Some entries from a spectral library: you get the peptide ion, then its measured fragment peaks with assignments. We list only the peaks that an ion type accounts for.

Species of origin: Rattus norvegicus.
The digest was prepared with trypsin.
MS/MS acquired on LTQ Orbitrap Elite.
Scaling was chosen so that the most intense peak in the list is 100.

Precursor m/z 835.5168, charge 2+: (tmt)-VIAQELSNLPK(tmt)
m/z 102.0549 intensidad 7 [imm E]
m/z 301.2446 intensidad 16 [a1]
m/z 329.2386 intensidad 55 [b1]
m/z 376.2755 intensidad 29 [y1]
m/z 442.3234 intensidad 29 [b2]
m/z 473.3287 intensidad 100 [y2]
m/z 513.3629 intensidad 19 [b3]
m/z 641.4271 intensidad 13 [b4]
m/z 700.4671 intensidad 9 [y4]
m/z 770.4605 intensidad 24 [b5]
m/z 787.5005 intensidad 13 [y5]
m/z 827.0158 intensidad 8 [prec-NH3++]
m/z 883.5611 intensidad 12 [b6]
m/z 900.5851 intensidad 9 [y6]
m/z 970.5910 intensidad 13 [b7]
m/z 1029.6283 intensidad 9 [y7]
m/z 1084.6418 intensidad 16 [b8]
m/z 1197.7343 intensidad 14 [b9]
m/z 1228.7384 intensidad 13 [y9]
m/z 1341.8240 intensidad 8 [y10]
Confidence in the match: very strong, 99%